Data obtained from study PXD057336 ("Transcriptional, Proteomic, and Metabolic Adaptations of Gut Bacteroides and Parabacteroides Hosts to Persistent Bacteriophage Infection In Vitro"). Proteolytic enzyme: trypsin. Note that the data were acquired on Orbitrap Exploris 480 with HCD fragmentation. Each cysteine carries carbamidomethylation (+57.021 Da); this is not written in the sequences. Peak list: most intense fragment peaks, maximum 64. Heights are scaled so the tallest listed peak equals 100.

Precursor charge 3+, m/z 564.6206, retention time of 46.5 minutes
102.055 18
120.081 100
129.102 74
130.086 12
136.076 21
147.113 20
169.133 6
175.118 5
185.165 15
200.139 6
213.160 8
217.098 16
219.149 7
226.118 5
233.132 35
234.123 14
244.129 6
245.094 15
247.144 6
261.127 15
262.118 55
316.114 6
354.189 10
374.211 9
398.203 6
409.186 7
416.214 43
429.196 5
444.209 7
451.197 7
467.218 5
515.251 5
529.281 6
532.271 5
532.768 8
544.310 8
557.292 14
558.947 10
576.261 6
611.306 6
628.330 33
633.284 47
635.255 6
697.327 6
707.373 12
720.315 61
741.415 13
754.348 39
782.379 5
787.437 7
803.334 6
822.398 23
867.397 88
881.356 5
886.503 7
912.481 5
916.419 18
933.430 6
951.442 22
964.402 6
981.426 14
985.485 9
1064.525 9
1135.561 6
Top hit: KAEDIALEDYKPGDK, probability 0.99
Modified residues: none; Theoretical neutral mass: 1690.8414 Da; Precursor mass error: -0.8 ppm; Explained intensity: 39%; Bonds covered: 11 of 14; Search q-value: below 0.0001; Protein: Isoleucine--tRNA ligase (ileS, A0A6N2TT18); Residues: 285-299
Annotation:
129.10,y1-H2O
416.21,y4
628.33,b6
822.40,y7
951.44,y8
136.08,imm(Y)
147.11,y1
102.06,imm(E)
557.29,b5
741.42,b7
707.37,y6
130.09,y1-NH3
558.95,prec-NH3+++
354.19,y6++
985.49,b9
1064.53,y9
532.77,y9++
544.31,y5
444.21,b4
933.43,y8-H2O
316.11,int(AED)
244.13,y2-H2O
398.20,y4-H2O
1135.56,y10
200.14,b2
611.31,b6-NH3
782.38,y14++
429.20,int(AEDI)
467.22,y8-H2O++
Probable co-eluting peptide: FNFSGGDQEK, charge 2, m/z 564.75; its peaks: b2 262.12, b3 409.19, y5 576.26, y6 633.28, y7 720.32, y9 981.43